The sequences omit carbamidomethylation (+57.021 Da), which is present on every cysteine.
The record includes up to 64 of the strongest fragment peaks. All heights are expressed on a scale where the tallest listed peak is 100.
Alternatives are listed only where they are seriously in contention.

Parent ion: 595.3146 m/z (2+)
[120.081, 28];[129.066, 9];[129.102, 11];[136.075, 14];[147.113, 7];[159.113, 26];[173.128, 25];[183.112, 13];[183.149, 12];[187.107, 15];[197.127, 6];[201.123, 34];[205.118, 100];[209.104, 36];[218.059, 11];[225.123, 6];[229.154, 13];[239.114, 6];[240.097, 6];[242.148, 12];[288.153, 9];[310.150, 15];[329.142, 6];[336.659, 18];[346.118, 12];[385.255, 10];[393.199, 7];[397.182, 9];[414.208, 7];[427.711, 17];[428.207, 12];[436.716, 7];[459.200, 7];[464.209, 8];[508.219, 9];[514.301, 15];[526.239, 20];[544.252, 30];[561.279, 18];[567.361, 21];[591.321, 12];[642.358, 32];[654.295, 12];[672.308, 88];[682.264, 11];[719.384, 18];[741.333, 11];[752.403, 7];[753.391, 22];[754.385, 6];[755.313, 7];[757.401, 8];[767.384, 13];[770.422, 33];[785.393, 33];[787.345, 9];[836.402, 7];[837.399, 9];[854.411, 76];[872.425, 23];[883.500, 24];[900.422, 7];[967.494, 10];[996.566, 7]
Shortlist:
* AHTSFQISLSV - 99%
Modified residues: none; Formula: C53H84N14O17; Calculated mass: 1188.6139 Da; Precursor mass error: +0.6 ppm; Intensity explained: 60%; Cleavages seen: 8 of 10; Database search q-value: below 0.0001; Residues whose order the peaks leave open: A1-H2, S10-V11
Annotated peaks:
m/z 120.081: F immonium
m/z 173.128: internal-IS-CO
m/z 183.112: internal-IS-H2O
m/z 187.107: y2-H2O
m/z 201.123: internal-IS
m/z 205.118: y2
m/z 209.104: b2
m/z 239.114: internal-HT
m/z 242.148: internal-QI
m/z 288.153: internal-SLS
m/z 310.150: b3
m/z 336.659: b6^2
m/z 393.199: b7^2
m/z 397.182: b4
m/z 427.711: b8-H2O^2
m/z 428.207: b8-NH3^2
m/z 436.716: b8^2
m/z 526.239: b5-H2O
m/z 544.252: b5
m/z 654.295: b6-H2O
m/z 672.308: b6
m/z 757.401: a7
m/z 767.384: b7-H2O
m/z 785.393: b7
m/z 854.411: b8-H2O
m/z 872.425: b8
m/z 967.494: b9-H2O

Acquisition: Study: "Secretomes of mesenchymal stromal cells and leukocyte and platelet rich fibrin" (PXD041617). Taxonomy: Homo sapiens. The sample: material: L-PRF conditioned medium; extract: conditioned medium, 3 kDa ultrafiltration. Digestion was done with trypsin. Acquired on LTQ Orbitrap Elite with HCD.